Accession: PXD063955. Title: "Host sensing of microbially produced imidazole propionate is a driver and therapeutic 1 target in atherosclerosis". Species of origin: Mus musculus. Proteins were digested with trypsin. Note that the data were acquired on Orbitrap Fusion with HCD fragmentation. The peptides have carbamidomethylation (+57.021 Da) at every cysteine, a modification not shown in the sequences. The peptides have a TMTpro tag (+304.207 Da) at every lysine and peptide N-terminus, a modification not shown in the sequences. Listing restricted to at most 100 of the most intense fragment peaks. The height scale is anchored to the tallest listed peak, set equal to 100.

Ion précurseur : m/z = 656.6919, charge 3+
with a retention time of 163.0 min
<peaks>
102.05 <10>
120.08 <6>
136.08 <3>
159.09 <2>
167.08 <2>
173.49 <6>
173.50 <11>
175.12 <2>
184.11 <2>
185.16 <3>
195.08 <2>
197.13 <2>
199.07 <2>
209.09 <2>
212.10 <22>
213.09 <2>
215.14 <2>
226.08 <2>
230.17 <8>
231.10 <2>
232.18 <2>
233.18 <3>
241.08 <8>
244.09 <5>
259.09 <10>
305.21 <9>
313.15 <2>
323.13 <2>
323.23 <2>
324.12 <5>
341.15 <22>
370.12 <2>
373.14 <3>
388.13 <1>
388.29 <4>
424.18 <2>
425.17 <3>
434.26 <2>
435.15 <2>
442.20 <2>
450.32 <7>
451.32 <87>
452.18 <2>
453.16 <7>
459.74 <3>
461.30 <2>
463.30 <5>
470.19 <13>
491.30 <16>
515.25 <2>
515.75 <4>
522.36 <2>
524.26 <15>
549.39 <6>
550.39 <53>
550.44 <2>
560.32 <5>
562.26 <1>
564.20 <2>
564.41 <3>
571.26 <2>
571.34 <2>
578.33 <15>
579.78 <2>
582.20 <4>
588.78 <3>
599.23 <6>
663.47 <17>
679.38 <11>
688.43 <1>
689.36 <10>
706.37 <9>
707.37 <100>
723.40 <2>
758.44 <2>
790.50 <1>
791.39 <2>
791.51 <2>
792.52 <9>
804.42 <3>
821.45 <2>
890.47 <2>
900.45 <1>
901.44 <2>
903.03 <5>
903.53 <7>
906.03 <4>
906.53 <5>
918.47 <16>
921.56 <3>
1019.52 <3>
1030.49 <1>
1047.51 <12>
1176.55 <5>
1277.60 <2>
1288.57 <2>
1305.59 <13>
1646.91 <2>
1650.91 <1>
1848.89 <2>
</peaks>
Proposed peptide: WSEPNEEELVK (prob. 99%)
Theoretical neutral mass: 1967.0497 Da
Share of listed intensity explained: 73%
Backbone bonds with an ion: 10 of 10
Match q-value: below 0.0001
Precursor neutral mass: 1967.054 Da
Residues whose order the peaks leave open: none
Annotated peaks: 451.32 y1+ | 550.39 y2+ | 663.47 y3+ | 792.52 y4+ | 921.56 y5+ | 491.30 b1+ | 578.33 b2+ | 707.37 b3+ | 804.42 b4+ | 918.47 b5+ | 1047.51 b6+ | 1176.55 b7+ | 1305.59 b8+ | 560.32 b2-H2O+ | 689.36 b3-H2O+ | 900.45 b5-H2O+ | 901.44 b5-NH3+ | 1030.49 b6-NH3+ | 1288.57 b8-NH3+ | 463.30 a1+ | 679.38 a3+ | 890.47 a5+ | 1019.52 a6+ | 1277.60 a8+ | 184.11 internal-PN-CO | 212.10 internal-PN | 226.08 internal-NE-H2O | 231.10 internal-EE-CO | 241.08 internal-EE-H2O | 244.09 internal-NE | 259.09 internal-EE | 323.13 internal-EPN-H2O | 341.15 internal-EPN | 370.12 internal-EEE-H2O | 373.14 internal-NEE | 388.13 internal-EEE | 470.19 internal-EPNE | 599.23 internal-PNEEE | 102.05 immonium E | 159.09 immonium W | 305.21 tag ion